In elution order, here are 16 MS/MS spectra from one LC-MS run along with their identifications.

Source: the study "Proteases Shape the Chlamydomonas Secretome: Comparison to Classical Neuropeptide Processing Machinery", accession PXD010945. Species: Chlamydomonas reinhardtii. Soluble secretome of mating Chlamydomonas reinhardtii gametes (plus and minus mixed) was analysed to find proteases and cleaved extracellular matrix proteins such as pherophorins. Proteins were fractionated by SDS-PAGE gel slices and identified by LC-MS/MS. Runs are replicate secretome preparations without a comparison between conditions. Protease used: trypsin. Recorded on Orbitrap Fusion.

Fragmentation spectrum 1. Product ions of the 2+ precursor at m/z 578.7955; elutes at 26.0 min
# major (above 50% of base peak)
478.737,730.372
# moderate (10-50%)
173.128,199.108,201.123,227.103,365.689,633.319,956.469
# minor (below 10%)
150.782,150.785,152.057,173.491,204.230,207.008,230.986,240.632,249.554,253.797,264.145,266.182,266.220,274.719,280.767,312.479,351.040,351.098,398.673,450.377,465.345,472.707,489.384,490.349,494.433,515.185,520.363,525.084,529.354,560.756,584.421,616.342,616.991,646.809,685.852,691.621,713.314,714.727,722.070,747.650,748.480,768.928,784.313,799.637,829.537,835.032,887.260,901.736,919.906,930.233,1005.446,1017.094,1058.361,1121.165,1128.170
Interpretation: TVPEPSSTNPK
Reliability: 90%
Peaks accounted for:
633.319 → y6
730.372 → y7
365.689 → y7(2+)
956.469 → y9
478.737 → y9(2+)
201.123 → b2
173.128 → a2
199.108 → int. PE-28
227.103 → int. PE

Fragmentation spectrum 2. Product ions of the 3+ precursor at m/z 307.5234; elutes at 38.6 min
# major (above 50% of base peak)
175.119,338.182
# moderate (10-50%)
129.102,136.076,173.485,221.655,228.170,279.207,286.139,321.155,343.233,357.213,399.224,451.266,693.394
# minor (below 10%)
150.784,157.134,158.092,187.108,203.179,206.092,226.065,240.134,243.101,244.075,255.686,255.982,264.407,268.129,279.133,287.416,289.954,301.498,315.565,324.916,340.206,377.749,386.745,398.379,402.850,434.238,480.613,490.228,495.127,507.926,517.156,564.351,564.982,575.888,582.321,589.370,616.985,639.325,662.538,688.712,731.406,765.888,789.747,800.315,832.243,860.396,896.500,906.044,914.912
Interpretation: VKEILYR
Reliability: 99%
Peaks accounted for:
175.119 → y1
338.182 → y2
451.266 → y3
564.351 → y4
693.394 → y5
228.170 → b2
357.213 → b3
158.092 → y1-17
321.155 → y2-17
434.238 → y3-17
136.076 → Imm-Y

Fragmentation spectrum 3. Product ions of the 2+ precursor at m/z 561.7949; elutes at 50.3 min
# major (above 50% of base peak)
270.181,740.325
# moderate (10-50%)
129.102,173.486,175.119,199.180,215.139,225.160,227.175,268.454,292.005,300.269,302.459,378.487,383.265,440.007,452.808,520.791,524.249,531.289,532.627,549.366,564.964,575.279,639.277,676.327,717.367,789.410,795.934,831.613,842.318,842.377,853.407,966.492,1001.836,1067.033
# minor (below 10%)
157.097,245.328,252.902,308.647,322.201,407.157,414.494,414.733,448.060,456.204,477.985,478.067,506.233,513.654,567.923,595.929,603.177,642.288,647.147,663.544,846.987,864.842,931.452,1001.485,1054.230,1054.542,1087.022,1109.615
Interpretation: GVLITDTTM[Oxidation]R
Reliability: 99%
Peaks accounted for:
175.119 → y1
524.249 → y4
639.277 → y5
740.325 → y6
853.407 → y7
966.492 → y8
157.097 → b2
270.181 → b3
383.265 → b4
575.279 → y5-64
676.327 → y6-64
789.410 → y7-64
129.102 → a2

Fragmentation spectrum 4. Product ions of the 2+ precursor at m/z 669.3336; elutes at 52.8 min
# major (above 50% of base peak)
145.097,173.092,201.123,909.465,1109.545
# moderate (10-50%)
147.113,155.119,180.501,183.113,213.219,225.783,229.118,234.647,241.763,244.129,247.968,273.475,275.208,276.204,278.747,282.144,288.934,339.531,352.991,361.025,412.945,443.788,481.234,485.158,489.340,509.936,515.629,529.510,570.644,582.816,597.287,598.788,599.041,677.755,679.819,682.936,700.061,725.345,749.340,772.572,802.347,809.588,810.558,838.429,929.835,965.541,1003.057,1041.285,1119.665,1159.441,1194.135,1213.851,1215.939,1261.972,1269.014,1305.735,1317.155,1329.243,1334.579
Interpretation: EVAEALQYESAK
Reliability: 99%
Peaks accounted for:
147.113 → y1
597.287 → y5
725.345 → y6
838.429 → y7
909.465 → y8
1109.545 → y10
229.118 → b2
282.144 → b3-18
201.123 → a2

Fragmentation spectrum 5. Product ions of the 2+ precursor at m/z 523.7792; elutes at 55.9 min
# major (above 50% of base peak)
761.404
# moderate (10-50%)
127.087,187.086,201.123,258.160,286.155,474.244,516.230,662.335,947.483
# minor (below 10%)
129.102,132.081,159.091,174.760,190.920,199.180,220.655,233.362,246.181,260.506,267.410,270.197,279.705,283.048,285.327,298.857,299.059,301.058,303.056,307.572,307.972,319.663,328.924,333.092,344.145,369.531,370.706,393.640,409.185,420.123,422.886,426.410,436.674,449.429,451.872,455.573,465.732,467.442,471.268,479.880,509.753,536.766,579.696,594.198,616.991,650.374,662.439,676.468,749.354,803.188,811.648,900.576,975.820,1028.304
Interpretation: VWVEDTAVK
Reliability: 95%
Peaks accounted for:
246.181 → y2
662.335 → y6
761.404 → y7
947.483 → y8
474.244 → y8(2+)
286.155 → b2
129.102 → y1-18
201.123 → y4-17(2+)
465.732 → y8-17(2+)
258.160 → a2
344.145 → int. VED
159.091 → Imm-W

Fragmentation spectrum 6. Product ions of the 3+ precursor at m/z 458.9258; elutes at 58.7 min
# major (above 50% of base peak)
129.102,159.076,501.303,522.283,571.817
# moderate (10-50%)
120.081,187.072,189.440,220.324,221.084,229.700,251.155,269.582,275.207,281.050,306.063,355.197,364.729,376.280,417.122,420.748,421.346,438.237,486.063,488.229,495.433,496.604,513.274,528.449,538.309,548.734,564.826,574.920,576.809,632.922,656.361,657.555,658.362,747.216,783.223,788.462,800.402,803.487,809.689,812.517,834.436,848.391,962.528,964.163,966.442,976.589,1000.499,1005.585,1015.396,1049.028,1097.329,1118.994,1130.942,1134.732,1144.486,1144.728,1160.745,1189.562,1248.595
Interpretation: DAIIKDFAPEKK
Reliability: 99%
Peaks accounted for:
275.207 → y2
501.303 → y4
251.155 → y4(2+)
834.436 → y7
962.528 → y8
538.309 → y9(2+)
187.072 → b2
656.361 → b6
129.102 → y1-18
159.076 → a2
355.197 → int. PEK
120.081 → Imm-F

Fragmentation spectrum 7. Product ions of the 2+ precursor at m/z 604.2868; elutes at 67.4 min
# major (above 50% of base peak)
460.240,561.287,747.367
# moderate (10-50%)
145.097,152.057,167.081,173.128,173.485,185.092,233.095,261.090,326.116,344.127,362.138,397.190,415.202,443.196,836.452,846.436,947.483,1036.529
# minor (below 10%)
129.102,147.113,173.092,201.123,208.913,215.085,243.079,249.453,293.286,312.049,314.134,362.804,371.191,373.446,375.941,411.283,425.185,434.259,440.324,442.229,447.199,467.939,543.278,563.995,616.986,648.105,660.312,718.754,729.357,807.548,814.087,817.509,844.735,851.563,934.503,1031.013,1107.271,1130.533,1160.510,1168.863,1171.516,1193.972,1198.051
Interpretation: EMTVWTPSEK
Reliability: 99%
Peaks accounted for:
147.113 → y1
460.240 → y4
561.287 → y5
747.367 → y6
846.436 → y7
947.483 → y8
261.090 → b2
362.138 → b3
129.102 → y1-18
442.229 → y4-18
543.278 → y5-18
729.357 → y6-18
243.079 → b2-18
344.127 → b3-18
443.196 → b4-18
233.095 → a2
167.081 → int. PS-18
173.128 → int. TV-28
185.092 → int. PS
201.123 → int. TV
314.134 → int. PSE

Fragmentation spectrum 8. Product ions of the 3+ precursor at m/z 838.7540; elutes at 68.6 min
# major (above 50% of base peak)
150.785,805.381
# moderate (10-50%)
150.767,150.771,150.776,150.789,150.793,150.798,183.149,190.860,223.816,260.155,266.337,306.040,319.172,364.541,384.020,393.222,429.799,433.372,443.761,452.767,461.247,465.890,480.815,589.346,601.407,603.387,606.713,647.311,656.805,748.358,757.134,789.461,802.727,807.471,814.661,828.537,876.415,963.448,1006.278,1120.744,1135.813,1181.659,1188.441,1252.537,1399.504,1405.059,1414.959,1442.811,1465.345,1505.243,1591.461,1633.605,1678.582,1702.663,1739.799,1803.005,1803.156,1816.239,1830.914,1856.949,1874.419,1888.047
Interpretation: LAAHTLTVPLASSSSDSAGTGEAAGSR
Reliability: 90%
Peaks accounted for:
319.172 → y3
461.247 → y5
647.311 → y7
748.358 → y8
805.381 → y9
876.415 → y10
963.448 → y11
1252.537 → y14
393.222 → b4
807.471 → b8
452.767 → b9(2+)
589.346 → b6-18
789.461 → b8-18
443.761 → b9-18(2+)

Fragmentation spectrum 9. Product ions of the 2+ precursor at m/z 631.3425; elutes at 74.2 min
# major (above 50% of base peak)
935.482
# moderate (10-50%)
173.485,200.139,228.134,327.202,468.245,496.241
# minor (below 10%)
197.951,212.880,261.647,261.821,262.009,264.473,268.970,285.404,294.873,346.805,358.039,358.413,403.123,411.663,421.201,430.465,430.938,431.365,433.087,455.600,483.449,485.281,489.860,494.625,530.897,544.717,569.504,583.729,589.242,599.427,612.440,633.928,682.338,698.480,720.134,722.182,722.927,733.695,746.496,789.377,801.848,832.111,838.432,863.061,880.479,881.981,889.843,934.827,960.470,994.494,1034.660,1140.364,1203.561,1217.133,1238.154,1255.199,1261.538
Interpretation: NLVPGVSVYGEK
Reliability: 90%
Peaks accounted for:
496.241 → y4
682.338 → y6
838.432 → y8
935.482 → y9
468.245 → y9(2+)
228.134 → b2
327.202 → b3
200.139 → a2

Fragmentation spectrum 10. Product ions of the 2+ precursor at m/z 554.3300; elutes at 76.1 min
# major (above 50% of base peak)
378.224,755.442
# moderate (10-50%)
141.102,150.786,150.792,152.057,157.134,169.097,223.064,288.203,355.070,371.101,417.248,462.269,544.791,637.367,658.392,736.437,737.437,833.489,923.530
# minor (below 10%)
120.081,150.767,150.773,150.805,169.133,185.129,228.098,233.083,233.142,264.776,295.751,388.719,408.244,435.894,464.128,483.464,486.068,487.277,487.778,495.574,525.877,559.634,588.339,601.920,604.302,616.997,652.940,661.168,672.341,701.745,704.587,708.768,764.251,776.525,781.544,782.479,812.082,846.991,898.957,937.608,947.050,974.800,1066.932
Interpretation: ALPAPGAIEIR
Reliability: 99%
Peaks accounted for:
288.203 → y2
417.248 → y3
658.392 → y6
755.442 → y7
378.224 → y7(2+)
923.530 → y9
462.269 → y9(2+)
185.129 → b2
737.437 → y7-18
157.134 → a2

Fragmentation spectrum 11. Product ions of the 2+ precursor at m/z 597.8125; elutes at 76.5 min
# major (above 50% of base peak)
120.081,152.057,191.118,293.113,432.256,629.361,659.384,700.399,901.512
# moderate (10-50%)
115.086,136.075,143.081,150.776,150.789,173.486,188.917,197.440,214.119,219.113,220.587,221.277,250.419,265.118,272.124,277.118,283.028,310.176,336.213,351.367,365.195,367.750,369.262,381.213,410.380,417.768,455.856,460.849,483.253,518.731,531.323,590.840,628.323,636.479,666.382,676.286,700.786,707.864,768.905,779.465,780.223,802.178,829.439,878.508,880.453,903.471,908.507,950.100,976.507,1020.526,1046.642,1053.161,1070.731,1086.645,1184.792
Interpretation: AFFEAPSVGAAK
Reliability: 85%
Not ruled out: YEELQVTVGR isolated at M+1 (prob. 5%)
The evidence is split between these peptides.
Peaks accounted for (top candidate):
629.361 → y7
700.399 → y8
829.439 → y9
976.507 → y10
219.113 → b2
191.118 → a2
120.081 → Imm-F

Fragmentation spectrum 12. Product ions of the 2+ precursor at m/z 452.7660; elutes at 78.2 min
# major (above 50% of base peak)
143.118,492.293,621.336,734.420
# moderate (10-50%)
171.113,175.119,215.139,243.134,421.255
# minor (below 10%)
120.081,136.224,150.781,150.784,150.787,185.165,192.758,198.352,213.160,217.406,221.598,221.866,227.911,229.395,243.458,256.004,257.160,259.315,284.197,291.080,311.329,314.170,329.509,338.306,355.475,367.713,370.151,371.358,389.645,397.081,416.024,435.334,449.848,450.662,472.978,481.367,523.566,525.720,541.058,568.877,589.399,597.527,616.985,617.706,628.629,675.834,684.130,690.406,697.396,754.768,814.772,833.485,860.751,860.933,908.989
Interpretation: AVLEAFVR
Reliability: 99%
Peaks accounted for:
175.119 → y1
421.255 → y3
492.293 → y4
621.336 → y5
734.420 → y6
367.713 → y6(2+)
833.485 → y7
171.113 → b2
284.197 → b3
257.160 → y2-17
143.118 → a2
185.165 → int. VL-28
213.160 → int. VL
215.139 → int. LE-28
243.134 → int. LE
314.170 → int. LEA
120.081 → Imm-F

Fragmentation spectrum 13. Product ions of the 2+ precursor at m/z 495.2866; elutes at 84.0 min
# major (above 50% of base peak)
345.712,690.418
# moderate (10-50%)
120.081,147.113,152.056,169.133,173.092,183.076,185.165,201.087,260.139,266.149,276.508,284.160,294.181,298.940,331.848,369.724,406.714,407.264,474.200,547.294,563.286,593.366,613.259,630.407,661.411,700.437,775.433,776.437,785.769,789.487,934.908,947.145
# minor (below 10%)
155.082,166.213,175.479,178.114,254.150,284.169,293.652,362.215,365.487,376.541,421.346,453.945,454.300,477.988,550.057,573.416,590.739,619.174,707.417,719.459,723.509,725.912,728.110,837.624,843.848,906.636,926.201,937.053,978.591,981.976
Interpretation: EAVPVSLFK
Reliability: 99%
Peaks accounted for:
147.113 → y1
294.181 → y2
407.264 → y3
593.366 → y5
690.418 → y6
345.712 → y6(2+)
789.487 → y7
201.087 → b2
183.076 → b2-18
173.092 → a2
266.149 → int. PVS-18
284.160 → int. PVS
120.081 → Imm-F

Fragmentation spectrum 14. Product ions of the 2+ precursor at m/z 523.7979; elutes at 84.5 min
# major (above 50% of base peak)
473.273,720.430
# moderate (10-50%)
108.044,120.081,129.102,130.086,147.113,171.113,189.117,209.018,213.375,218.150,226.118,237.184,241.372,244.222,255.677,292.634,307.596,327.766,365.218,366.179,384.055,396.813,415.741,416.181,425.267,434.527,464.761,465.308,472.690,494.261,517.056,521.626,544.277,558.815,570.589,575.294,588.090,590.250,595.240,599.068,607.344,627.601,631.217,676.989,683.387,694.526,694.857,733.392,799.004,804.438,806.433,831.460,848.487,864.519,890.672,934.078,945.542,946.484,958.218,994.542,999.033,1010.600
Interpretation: TPQLLEFAK
Reliability: 99%
Peaks accounted for:
147.113 → y1
218.150 → y2
365.218 → y3
494.261 → y4
607.344 → y5
720.430 → y6
848.487 → y7
945.542 → y8
473.273 → y8(2+)
129.102 → y1-18
130.086 → y1-17
831.460 → y7-17
415.741 → y7-18(2+)
464.761 → y8-17(2+)
171.113 → a2
120.081 → Imm-F

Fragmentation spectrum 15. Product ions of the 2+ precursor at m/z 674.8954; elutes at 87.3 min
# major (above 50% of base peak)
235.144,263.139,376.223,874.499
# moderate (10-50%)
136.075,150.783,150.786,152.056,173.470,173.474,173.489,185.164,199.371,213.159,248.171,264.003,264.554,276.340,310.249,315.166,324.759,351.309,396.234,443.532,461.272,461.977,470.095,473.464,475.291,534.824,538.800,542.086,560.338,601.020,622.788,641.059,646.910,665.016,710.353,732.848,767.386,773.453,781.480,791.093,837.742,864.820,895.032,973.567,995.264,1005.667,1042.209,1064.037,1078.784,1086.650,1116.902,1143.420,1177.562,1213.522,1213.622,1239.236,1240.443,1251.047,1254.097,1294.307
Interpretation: YVLVTGGVVSGLGK
Reliability: 90%
Peaks accounted for:
461.272 → y5
560.338 → y6
773.453 → y9
874.499 → y10
973.567 → y11
1086.650 → y12
263.139 → b2
376.223 → b3
475.291 → b4
534.824 → y12-18(2+)
235.144 → a2
185.164 → int. VL-28
213.159 → int. VL
315.166 → int. VTGG
136.075 → Imm-Y

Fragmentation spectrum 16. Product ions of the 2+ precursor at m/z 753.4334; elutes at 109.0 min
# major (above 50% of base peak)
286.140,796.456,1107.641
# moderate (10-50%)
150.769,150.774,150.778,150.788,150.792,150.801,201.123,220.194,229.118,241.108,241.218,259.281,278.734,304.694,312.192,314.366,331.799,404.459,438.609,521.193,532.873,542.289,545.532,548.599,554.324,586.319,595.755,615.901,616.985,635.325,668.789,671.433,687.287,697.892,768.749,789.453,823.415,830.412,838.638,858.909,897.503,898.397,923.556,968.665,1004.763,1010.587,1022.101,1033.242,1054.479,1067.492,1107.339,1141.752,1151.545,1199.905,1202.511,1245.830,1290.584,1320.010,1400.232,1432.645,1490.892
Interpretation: DLGLPLTPLPDNLK
Reliability: 99%
Peaks accounted for:
586.319 → y5
796.456 → y7
897.503 → y8
1010.587 → y9
1107.641 → y10
554.324 → y10(2+)
229.118 → b2
286.140 → b3
789.453 → b8-18
201.123 → a2
312.192 → int. PLT